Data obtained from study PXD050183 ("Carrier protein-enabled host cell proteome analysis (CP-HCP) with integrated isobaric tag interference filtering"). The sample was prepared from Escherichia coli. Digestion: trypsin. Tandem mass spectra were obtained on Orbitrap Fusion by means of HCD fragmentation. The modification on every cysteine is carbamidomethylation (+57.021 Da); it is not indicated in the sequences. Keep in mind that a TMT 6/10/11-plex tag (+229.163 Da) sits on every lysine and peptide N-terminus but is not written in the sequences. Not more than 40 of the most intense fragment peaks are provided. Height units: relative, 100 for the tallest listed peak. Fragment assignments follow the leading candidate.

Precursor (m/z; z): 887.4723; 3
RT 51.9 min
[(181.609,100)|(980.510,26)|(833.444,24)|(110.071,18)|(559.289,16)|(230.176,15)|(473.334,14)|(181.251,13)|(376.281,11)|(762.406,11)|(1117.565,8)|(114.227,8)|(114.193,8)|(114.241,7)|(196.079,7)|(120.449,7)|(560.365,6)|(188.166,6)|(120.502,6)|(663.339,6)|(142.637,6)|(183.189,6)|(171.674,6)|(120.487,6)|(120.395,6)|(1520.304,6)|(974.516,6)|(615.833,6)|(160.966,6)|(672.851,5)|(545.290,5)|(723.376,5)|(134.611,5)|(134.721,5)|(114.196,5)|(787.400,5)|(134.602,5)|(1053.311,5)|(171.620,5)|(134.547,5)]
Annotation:
110.071: imm. H
376.281: y1
473.334: y2
559.289: b9(2+)
560.365: y3
615.833: b10(2+)
663.339: b5
672.851: b11(2+)
723.376: b12(2+)
762.406: b6
787.400: b13(2+)
833.444: b7
974.516: y7
980.510: b8
1117.565: b9
Assignment: GSMASVAFHLNTQLNNGESPK
Confidence in the match: confident
PTMs: only the fixed ones; Chemical formula: C109[13C]8H188N30[15N]2O36S; Theoretical neutral mass: 2659.3794 Da; Precursor error: +5.9 ppm; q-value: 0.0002; Residues the ladder does not order: G1-S5, N15-E18